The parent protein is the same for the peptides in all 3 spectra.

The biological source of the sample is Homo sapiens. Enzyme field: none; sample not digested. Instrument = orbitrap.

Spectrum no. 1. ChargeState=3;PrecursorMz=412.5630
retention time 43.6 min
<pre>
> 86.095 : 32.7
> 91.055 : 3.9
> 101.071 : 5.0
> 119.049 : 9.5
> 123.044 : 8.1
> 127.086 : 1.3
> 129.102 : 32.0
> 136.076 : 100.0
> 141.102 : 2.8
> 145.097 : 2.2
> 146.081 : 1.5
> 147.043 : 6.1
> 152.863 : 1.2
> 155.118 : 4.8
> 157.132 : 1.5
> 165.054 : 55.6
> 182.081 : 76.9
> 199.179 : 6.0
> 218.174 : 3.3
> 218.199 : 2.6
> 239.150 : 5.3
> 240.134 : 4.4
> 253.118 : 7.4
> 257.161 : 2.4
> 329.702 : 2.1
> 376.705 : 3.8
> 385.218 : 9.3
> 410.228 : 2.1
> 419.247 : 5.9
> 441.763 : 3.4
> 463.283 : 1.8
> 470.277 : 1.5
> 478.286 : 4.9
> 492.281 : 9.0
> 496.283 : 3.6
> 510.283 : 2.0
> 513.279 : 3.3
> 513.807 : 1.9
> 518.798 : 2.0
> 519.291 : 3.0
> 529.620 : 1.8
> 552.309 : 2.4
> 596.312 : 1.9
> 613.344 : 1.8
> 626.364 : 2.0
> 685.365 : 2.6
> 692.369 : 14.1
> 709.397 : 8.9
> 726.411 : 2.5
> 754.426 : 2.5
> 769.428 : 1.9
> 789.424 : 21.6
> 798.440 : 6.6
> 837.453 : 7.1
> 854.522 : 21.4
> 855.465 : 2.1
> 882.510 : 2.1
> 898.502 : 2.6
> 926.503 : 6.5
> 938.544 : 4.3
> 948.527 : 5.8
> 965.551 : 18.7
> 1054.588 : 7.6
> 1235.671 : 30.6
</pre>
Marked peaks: 182.081 y1 +Y | 253.118 y2 +A | 257.161 b2 +KQ | 769.428 b6 | 385.218 b6++ | 882.510 b7 +L | 441.763 b7++ | 492.281 b8++ +T | 1054.588 b9 +A | 239.150 b2-H2O | 240.134 b2-NH3 | 376.705 b6-NH3++ | 965.551 b8-H2O | 518.798 b9-H2O++ | 519.291 b9-NH3++ | 854.522 a7 | 1235.671 p | 513.279 int(QIDR) | 86.095 Imm-L/I | 101.071 Imm-Q | 136.076 Imm-Y
Suggested sequence: KQIDRQLTAY (0.99)

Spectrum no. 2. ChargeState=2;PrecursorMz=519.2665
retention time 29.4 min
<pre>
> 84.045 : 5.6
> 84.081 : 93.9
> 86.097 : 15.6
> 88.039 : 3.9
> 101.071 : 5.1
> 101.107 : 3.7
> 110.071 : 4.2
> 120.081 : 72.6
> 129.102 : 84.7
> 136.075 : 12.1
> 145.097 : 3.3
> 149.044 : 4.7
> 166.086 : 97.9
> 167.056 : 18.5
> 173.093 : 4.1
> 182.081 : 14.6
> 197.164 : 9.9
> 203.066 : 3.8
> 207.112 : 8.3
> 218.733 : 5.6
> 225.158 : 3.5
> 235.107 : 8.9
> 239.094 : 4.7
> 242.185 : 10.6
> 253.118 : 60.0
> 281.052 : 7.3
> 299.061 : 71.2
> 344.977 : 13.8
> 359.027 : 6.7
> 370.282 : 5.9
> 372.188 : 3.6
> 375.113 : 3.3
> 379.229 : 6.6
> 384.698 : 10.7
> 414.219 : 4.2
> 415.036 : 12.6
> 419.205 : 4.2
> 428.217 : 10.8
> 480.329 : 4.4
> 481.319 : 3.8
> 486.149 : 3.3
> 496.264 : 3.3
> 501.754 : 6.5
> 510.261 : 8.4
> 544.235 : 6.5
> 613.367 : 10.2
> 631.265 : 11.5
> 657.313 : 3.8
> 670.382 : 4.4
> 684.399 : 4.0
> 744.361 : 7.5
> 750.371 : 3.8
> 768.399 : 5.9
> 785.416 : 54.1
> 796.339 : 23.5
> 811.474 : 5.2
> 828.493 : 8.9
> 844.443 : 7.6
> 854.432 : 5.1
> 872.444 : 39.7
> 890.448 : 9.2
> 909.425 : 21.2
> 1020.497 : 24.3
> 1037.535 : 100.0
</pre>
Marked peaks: 166.086 y1 +F | 253.118 y2 +S | 796.339 y7 | 909.425 y8 +L | 242.185 b2 +KL | 370.282 b3 +K | 613.367 b5 +QD | 670.382 b6 +G | 785.416 b7 +D | 872.444 b8 +S | 235.107 y2-H2O | 225.158 b2-NH3 | 480.329 b4-H2O | 481.319 b4-NH3 | 768.399 b7-NH3 | 384.698 b7-NH3++ | 854.432 b8-H2O | 428.217 b8-NH3++ | 101.107 a1 | 510.261 p-H2O++ | 203.066 int(DS) | 372.188 int(KQD) | 375.113 int(DGDS) | 84.045 Imm-Q-NH3 | 84.081 Imm-K-NH3 | 86.097 Imm-L/I | 88.039 Imm-D | 101.071 Imm-Q | 120.081 Imm-F
Suggested sequence: KLKQDGDSF (0.99)

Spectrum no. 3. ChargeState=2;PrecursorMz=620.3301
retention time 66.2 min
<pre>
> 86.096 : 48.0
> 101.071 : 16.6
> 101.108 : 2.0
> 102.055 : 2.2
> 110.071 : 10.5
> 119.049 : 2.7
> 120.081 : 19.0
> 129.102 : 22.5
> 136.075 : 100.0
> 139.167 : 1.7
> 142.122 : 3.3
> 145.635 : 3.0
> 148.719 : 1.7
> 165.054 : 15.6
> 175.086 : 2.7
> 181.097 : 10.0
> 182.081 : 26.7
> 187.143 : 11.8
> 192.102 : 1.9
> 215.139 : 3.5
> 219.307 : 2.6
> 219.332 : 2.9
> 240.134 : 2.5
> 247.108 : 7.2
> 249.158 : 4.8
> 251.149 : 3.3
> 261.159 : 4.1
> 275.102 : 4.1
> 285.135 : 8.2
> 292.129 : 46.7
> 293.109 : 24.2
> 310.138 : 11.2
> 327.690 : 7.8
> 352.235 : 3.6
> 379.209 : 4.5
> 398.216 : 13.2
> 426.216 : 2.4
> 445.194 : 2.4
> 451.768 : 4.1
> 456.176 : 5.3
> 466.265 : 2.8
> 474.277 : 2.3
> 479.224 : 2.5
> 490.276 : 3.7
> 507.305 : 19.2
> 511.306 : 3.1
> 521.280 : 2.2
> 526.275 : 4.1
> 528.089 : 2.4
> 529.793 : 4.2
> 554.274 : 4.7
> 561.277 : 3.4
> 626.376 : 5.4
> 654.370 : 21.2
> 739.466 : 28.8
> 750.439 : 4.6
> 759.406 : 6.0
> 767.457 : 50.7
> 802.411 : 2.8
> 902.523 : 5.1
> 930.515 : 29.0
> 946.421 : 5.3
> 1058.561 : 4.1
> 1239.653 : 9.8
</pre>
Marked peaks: 182.081 y1 +Y | 310.138 y2 +Q | 507.305 b4 | 654.370 b5 +F | 327.690 b5++ | 767.457 b6 +L | 930.515 b7 +Y | 529.793 b8++ +Q | 292.129 y2-H2O | 293.109 y2-NH3 | 456.176 y3-NH3 | 240.134 b2-NH3 | 352.235 b3-H2O | 490.276 b4-NH3 | 750.439 b6-NH3 | 521.280 b8-NH3++ | 101.108 a1 | 626.376 a5 | 739.466 a6 | 902.523 a7 | 1239.653 p | 251.149 int(IH) | 261.159 int(FL) | 285.135 int(HF) | 379.209 int(QIH) | 398.216 int(IHF) | 511.306 int(IHFL) | 526.275 int(QIHF) | 86.096 Imm-L/I | 101.071 Imm-Q | 110.071 Imm-H | 120.081 Imm-F | 136.075 Imm-Y
Suggested sequence: KQIHFLYQY (0.99)

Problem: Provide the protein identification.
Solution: Cytoplasmic dynein 1 heavy chain 1 (DYNC1H1, Q14204).